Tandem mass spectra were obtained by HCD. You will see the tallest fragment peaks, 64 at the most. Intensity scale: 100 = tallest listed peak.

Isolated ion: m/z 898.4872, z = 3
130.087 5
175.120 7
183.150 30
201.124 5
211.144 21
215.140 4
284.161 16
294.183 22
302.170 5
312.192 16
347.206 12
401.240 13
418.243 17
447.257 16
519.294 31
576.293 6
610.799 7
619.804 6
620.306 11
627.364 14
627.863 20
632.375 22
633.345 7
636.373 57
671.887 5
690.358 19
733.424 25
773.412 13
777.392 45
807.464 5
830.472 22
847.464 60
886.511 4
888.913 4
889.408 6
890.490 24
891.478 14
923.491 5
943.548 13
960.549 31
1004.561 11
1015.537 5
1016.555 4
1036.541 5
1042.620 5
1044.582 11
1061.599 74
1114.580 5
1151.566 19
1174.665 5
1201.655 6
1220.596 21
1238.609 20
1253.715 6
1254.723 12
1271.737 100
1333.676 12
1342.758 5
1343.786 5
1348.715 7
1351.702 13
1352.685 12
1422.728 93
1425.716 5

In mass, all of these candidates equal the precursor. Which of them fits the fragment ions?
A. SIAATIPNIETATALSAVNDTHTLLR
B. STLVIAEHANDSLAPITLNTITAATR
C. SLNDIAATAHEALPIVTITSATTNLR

Answer: B
Matching the b and y ions to the spectrum gives 2 for A, 23 for B and 2 for C.

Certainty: high
Fragment matches: y1 (175.120), internal PI-CO (183.150), internal SL (201.124), internal PI (211.144), internal TL (215.140), b3-H2O (284.161), internal PIT-H2O (294.183), b3 (302.170), internal PIT (312.192), y3 (347.206), b4 (401.240), y4 (418.243), y5 (519.294), b11²⁺ (576.293), b12-H2O²⁺ (610.799), b12²⁺ (619.804), y12-H2O²⁺ (627.364), y12-NH3²⁺ (627.863), y6 (632.375), y12²⁺ (636.373), y13²⁺ (671.887), y7 (733.424), y8 (847.464), y9 (960.549), b10 (1036.541), y10-NH3 (1044.582), y10 (1061.599), b11 (1151.566), y11 (1174.665), b12-H2O (1220.596), b12 (1238.609), y12-H2O (1253.715), y12-NH3 (1254.723), y12 (1271.737), b13-H2O (1333.676), y13 (1342.758), b13 (1351.702), b14 (1422.728)